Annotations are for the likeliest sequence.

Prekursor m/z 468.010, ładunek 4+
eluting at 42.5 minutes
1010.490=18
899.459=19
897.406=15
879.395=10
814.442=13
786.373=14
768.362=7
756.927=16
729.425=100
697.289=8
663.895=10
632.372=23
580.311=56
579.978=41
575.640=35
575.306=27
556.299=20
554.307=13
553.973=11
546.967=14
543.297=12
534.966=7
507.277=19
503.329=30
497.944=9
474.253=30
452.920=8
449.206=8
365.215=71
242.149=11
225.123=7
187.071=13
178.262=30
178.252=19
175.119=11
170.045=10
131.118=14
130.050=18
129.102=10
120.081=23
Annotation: y1 +R at 175.119, y4 +SLK at 503.329, y5 +E at 632.372, y6 +P at 729.425, y6++ at 365.215, y11++ at 663.895, y13++ +GE at 756.927, y14++ +D at 814.442, y14+++ at 543.297, b2 +IQ at 242.149, b2-NH3 at 225.123, b9-NH3 at 1010.490
Match: IQDGEQRISLPESLKR
Reliability: 90%
Explained intensity: 39% | Backbone bonds with an ion: 7 of 15 | Source protein: Complement C3 (C3, P01024) | Protein positions: 275-290 | Organism: Homo sapiens | Precursor neutral mass: 1868.011 Da

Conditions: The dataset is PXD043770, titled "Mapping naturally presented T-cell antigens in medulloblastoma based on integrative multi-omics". Taxonomy: Homo sapiens. Recorded for this sample: material: brain tumor tissue; clinical group: medulloblastoma; extract: HLA class II immunoprecipitation (Tü39 and L243). Was there a digestion step? No, the peptides were measured without protease treatment. Fragment spectra were generated by HCD and measured on Orbitrap Fusion Lumos.